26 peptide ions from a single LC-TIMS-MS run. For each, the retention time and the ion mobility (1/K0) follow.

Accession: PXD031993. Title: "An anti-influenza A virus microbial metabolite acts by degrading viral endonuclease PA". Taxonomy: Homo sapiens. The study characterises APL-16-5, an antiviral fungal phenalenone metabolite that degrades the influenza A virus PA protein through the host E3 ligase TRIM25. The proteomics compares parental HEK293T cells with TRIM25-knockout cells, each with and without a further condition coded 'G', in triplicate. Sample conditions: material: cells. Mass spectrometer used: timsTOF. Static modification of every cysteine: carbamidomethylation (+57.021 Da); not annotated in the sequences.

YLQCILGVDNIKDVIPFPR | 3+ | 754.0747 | 81.0 min | 1.008
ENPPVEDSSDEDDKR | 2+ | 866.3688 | 7.5 min | 1.055
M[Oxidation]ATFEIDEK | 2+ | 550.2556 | 26.7 min | 0.880
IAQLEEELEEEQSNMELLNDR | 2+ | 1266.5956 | 70.9 min | 1.322
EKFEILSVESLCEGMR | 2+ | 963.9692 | 64.3 min | 1.151
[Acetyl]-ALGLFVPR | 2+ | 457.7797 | 46.5 min | 0.807
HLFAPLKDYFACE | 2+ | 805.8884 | 60.0 min | 1.078
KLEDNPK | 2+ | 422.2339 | 6.5 min | 0.777
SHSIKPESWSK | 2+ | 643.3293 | 8.9 min | 0.956
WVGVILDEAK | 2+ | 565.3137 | 53.2 min | 0.898
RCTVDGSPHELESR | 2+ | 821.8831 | 8.5 min | 1.039
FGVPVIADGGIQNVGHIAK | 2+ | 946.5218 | 58.7 min | 1.293
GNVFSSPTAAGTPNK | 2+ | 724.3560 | 24.1 min | 1.008
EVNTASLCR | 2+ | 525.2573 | 13.8 min | 0.851
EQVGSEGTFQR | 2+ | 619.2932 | 13.7 min | 0.921
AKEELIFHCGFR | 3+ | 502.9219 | 32.0 min | 0.813
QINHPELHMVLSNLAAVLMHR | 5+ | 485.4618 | 79.7 min | 0.833
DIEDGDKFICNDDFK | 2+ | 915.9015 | 42.4 min | 1.102
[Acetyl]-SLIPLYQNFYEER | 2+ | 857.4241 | 47.3 min | 1.091
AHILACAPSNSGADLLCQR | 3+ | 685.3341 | 39.0 min | 0.902
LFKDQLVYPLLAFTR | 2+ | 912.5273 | 80.4 min | 1.182
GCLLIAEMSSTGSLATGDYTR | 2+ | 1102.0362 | 64.2 min | 1.264
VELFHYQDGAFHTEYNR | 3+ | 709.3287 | 42.7 min | 0.971
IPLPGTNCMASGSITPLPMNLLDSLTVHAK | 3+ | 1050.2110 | 86.9 min | 1.083
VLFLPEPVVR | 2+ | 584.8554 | 67.2 min | 0.897
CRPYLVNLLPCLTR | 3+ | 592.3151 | 70.2 min | 0.815